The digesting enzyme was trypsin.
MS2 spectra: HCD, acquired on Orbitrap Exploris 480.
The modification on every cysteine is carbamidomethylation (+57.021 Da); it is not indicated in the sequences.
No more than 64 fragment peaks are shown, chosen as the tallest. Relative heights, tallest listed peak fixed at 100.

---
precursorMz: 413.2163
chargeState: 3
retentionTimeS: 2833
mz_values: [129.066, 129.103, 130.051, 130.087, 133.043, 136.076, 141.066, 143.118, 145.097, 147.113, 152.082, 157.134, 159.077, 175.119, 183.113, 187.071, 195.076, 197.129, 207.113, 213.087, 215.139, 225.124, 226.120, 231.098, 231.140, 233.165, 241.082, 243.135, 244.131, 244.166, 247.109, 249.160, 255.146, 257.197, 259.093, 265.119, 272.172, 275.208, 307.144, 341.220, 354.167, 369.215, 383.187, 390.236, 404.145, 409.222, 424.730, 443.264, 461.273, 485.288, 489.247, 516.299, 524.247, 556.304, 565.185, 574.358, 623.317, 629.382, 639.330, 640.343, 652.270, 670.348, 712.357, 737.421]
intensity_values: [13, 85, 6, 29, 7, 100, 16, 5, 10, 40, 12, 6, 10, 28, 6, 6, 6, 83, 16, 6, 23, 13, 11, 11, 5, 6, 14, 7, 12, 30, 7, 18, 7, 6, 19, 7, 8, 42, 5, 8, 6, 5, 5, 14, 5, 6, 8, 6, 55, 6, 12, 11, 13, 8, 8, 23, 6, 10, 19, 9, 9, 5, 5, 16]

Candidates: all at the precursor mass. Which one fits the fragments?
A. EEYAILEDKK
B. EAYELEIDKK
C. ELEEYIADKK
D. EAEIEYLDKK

ELEEYIADKK, listed as C. How many b and y ions does each candidate match? 4 for A, 3 for B, 9 for C and 3 for D.

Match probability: 99%
Peak labels:
ion	m/z
y1-H2O	129.103
y1-NH3	130.087
imm Y	136.076
y1	147.113
a2	215.139
b2-H2O	225.124
y4++	231.140
b2	243.135
y2-H2O	257.197
y2	275.208
b3-H2O	354.167
y6++	369.215
y3	390.236
y7-H2O++	424.730
y4-H2O	443.264
y4	461.273
y8-H2O++	489.247
y5	574.358
y6	737.421